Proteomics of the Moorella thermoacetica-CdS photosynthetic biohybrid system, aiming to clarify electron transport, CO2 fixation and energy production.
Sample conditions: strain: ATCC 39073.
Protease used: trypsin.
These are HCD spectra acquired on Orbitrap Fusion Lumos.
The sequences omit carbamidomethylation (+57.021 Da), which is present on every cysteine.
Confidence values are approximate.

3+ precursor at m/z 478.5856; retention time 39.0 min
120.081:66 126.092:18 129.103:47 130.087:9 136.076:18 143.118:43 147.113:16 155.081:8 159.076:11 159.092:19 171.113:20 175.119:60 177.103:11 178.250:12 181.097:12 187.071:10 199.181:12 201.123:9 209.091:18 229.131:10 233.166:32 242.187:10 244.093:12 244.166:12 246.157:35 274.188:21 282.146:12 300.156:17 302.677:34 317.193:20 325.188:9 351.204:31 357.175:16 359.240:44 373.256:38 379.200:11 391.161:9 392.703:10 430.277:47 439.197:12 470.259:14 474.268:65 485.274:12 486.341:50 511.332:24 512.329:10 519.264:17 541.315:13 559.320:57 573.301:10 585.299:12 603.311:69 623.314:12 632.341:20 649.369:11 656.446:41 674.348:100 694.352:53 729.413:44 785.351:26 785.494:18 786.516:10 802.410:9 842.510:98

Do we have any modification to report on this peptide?
None.

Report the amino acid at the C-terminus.
Arginine, i.e. R.

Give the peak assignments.
175.119 (y1 +R); 246.157 (y2 +A); 359.240 (y3 +I); 474.268 (y4 +D); 603.311 (y5 +E); 674.348 (y6 +A); 802.410 (y7 +Q); 242.187 (b2 +LK); 485.274 (b5 +DAG); 632.341 (b6 +F); 229.131 (y2-NH3); 585.299 (y5-H2O); 392.703 (y7-H2O++); 244.093 (internal-DAG); 300.156 (internal-DIA); 391.161 (internal-DAGF); 120.081 (imm(F))

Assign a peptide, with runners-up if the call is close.
LKDAGFQAEDIAR, confident, 99%

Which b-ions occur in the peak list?
b2, b5 and b6.

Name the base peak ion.
That's y6 at m/z 674.348, in other words the last 6 residues (AEDIAR), charge 1+.

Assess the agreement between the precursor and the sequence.
m/z (calc) = 478.5843; error = +2.7 ppm.